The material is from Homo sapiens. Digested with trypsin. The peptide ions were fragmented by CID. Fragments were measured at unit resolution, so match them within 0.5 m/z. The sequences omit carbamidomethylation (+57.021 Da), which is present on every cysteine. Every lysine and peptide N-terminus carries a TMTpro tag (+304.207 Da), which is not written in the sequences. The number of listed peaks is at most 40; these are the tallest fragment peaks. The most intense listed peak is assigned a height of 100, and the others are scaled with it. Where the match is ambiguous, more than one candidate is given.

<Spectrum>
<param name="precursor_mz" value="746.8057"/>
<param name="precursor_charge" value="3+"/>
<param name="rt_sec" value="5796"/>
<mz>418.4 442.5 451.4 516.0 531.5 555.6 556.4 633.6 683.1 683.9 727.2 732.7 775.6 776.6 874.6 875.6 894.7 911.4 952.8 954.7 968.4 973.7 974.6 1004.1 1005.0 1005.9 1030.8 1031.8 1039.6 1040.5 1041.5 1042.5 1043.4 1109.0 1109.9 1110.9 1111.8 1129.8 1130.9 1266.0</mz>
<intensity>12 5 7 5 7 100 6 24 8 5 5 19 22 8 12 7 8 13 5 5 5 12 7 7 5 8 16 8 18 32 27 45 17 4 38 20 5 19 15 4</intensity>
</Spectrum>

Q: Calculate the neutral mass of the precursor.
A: 2237.395 Da, which is the difference m/z − 1.00728 multiplied by 3.

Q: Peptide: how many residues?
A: Length: 12 residues.

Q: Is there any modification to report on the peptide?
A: No modification to report.

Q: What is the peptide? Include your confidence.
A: ILEDVVGVPEKK (confident)

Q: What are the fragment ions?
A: 451.4 is y1 | 442.5 is y2 2+ | 1109.9 is y4 | 555.6 is y4 2+ | 1266.0 is y6 | 633.6 is y6 2+ | 683.1 is y7 2+ | 732.7 is y8 2+ | 911.4 is y11 2+ | 418.4 is b1 | 531.5 is b2 | 775.6 is b4 | 874.6 is b5 | 973.7 is b6 | 1030.8 is b7 | 516.0 is b7 2+ | 1129.8 is b8 | 894.7 is b11 2+ | 776.6 is b4 isotope | 875.6 is b5 isotope | 974.6 is b6 isotope | 1031.8 is b7 isotope | 1110.9 is y4 isotope | 1130.9 is b8 isotope

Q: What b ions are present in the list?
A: b1, b2, b4, b5, b6, b7, b8 and b11.

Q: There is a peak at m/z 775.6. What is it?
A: You are looking at b4 at m/z 775.6, which corresponds to the first 4 residues (ILED), charge 1+.